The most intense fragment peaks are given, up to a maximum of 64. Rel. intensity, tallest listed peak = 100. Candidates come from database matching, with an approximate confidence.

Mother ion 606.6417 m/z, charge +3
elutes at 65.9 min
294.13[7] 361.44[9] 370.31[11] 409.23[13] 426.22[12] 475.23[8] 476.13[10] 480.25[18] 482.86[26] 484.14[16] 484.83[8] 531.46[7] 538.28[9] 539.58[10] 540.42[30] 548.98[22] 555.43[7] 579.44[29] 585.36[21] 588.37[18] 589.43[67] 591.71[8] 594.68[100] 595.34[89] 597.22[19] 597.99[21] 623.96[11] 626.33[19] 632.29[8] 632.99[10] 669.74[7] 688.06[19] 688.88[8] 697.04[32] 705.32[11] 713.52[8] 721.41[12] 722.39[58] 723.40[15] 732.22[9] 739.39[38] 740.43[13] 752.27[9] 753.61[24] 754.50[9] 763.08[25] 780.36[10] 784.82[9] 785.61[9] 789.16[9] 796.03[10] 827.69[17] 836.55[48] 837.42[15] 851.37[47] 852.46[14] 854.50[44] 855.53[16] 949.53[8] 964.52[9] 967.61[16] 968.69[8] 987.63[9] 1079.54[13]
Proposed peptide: QLALEAIDIEQNWM[Oxidation]K
Posterior probability: 99%
Modified residues: oxidation on M14
Calculated mass: 1816.9029 Da
Precursor error: +0.2 ppm
Share of listed intensity explained: 53%
Cleavages seen: 12 of 14
Explained peaks: y2 294.13 | b7++ 370.31 | b4-NH3 409.23 | b4 or y6++ 426.22 | b9-H2O++ 475.23 | y3 480.25 | y7++ 482.86 | y8-H2O++ 531.46 | b5-NH3 538.28 | y8++ 540.42 | b10++ 548.98 | b5 555.43 | b6 626.33 | y10++ 632.29 | b12++ 669.74 | y11++ 697.04 | y5-NH3 705.32 | b7-H2O 721.41 | y5 722.39 | y5 isotope 723.40 | b7 739.39 | b7 isotope 740.43 | y12++ 753.61 | b13++ 763.08 | y13++ 789.16 | b14++ 836.55 | y6 851.37 | y6 isotope 852.46 | b8 854.50 | b8 isotope 855.53 | b9-H2O 949.53 | y7 964.52 | b9 967.61 | b9 isotope 968.69 | y8 1079.54

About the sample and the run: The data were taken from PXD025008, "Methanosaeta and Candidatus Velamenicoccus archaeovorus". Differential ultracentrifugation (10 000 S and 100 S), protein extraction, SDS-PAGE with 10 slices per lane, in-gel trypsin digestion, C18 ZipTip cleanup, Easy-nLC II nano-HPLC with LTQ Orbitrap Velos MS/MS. Recorded for this sample: run type: fraction series; organism: Methanosaeta and Candidatus Velamenicoccus archaeovorus (enrichment culture); material: cells; medium: methanogenic medium with limonene as carbon source; extract: 10 000 S pellet (10kS cells); fraction: gel slice 01. For digestion, trypsin was used. Instrument = LTQ Orbitrap Velos; fragmentation = CID. Fragment m/z values are accurate only to about 0.5.